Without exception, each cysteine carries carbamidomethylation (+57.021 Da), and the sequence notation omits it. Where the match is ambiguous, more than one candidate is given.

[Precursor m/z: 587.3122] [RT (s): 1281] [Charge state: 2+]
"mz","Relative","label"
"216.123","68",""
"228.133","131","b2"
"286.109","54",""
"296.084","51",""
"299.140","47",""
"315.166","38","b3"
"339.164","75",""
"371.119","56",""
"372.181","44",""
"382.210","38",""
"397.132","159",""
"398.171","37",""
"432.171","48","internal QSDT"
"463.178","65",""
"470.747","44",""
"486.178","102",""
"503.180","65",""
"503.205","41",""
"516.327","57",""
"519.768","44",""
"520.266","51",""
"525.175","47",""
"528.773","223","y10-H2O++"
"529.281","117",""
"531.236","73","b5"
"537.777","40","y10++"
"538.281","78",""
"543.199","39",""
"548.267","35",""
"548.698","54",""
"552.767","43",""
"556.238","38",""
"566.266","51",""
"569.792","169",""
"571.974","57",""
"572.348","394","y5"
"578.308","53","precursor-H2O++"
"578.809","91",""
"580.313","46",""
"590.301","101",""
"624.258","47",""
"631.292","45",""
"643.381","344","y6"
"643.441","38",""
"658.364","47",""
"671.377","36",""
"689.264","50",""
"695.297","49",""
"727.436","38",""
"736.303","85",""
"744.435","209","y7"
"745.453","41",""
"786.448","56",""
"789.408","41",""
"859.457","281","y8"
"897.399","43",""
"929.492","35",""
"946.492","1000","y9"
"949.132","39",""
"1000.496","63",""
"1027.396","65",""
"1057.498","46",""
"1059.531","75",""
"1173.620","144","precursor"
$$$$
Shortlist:
1) VQSDTAGVQLR: firm
Formula: C48H84N16O18
Precursor error: -4.3 ppm
Matched intensity: 50%
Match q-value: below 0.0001
Protein: Histidine protein kinase DivJ (divJ, Q03228)
Residues: 420-430
Taxon: Caulobacter vibrioides
Residues the ladder does not order: G7-R11

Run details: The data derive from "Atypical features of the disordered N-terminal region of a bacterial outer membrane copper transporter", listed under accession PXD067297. Material from Caulobacter vibrioides NA1000 was analysed. Recorded for this sample: strain: NA1000; medium: PYE. For digestion, trypsin was used. The measurements were made on timsTOF Pro.